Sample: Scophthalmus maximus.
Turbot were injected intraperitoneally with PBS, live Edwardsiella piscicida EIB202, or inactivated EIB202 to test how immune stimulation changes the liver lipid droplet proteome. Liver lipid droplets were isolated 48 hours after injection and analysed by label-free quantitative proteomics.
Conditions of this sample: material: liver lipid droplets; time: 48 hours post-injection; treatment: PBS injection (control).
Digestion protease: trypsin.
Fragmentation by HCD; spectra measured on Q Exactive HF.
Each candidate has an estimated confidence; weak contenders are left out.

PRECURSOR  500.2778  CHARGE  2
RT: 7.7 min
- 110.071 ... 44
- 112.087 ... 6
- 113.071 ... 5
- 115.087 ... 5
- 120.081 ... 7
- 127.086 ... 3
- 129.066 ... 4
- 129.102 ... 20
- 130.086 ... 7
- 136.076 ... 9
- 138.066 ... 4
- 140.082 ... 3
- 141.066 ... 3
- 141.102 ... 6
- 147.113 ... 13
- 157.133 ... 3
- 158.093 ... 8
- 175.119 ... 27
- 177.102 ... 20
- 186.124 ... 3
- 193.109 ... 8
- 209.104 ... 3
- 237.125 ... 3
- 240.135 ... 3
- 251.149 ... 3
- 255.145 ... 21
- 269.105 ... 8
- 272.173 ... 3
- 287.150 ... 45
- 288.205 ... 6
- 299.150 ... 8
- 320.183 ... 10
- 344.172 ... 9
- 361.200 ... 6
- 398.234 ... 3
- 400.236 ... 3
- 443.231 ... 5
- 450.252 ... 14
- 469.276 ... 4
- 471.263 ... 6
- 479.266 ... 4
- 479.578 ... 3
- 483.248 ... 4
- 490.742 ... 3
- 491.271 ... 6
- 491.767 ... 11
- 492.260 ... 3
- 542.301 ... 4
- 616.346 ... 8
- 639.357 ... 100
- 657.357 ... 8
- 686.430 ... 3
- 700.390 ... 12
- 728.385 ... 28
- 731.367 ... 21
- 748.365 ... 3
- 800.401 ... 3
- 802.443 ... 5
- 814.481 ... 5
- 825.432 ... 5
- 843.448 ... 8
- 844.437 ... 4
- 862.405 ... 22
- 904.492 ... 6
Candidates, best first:
  [+57.0215]-FRPAAGAPR: 80%
Measured neutral mass: 998.541 Da
What each peak is: {"y7": 639.357, "b7": 728.385, "y1": 175.119, "y2-NH3": 255.145, "a1": 177.102, "a7": 700.390, "precursor-NH3^2": 491.767, "y7^2": 320.183, "b2-NH3": 344.172, "b6": 657.357, "y1-NH3": 158.093, "imm(F)": 120.081, "precursor-H2O^2": 491.271, "imm(R-NH3)": 112.087, "y5": 471.263, "b2": 361.200, "b8": 825.432, "internal AG": 129.066, "y6": 542.301, "internal PAA": 240.135, "y4": 400.236, "y8^2": 398.234, "y2": 272.173}